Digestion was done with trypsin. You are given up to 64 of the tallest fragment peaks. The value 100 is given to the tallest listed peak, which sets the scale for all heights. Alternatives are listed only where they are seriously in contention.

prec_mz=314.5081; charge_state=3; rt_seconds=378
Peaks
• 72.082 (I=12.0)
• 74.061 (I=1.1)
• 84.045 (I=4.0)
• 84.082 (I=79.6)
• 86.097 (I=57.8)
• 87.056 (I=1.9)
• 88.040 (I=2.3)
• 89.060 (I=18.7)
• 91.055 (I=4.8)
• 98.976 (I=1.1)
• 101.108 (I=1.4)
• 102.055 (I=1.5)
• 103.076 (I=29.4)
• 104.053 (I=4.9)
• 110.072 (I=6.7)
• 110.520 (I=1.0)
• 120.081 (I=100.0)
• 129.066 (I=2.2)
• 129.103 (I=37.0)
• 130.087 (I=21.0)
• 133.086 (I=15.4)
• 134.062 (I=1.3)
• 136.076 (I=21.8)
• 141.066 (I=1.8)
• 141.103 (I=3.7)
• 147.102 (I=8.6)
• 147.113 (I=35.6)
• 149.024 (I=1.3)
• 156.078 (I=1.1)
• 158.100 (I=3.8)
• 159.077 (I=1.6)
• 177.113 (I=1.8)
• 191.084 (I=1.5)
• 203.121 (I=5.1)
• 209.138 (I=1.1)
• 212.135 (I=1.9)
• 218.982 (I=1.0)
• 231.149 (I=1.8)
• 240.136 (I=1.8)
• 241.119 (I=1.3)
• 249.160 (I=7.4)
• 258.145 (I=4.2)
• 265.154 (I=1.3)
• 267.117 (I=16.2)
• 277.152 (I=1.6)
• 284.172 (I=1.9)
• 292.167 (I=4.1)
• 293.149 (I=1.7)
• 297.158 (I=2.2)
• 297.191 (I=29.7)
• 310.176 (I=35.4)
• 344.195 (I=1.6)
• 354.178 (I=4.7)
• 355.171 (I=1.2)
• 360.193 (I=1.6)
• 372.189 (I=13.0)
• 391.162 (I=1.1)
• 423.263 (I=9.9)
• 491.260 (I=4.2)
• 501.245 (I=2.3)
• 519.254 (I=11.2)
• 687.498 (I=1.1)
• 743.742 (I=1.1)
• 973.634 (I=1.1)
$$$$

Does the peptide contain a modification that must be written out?
No, none to report.

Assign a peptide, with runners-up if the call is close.
KEGGFLYK (prob. 99%)

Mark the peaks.
y1 = 147.113, y1^2 = 74.061, y2 = 310.176, y3 = 423.263, y3^2 = 212.135, b2 = 258.145, b4 = 372.189, b5 = 519.254, y1-H2O = 129.103, y1-NH3 = 130.087, y2-H2O = 292.167, y2-NH3 = 293.149, y4-NH3^2 = 277.152, b2-H2O = 240.136, b2-NH3 = 241.119, b3-H2O = 297.158, b4-H2O = 354.178, b5-H2O = 501.245, a1 = 101.108, a4 = 344.195, a5 = 491.260, EGGF internal = 391.162, imm E-H2O = 84.045, imm K-NH3 = 84.082, imm L/I = 86.097, imm E = 102.055, imm F = 120.081, imm Y = 136.076

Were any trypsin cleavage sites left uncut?
Missed after K1; count 1.

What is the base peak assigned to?
m/z 120.081 is assigned as imm F, that is, the immonium ion of phenylalanine.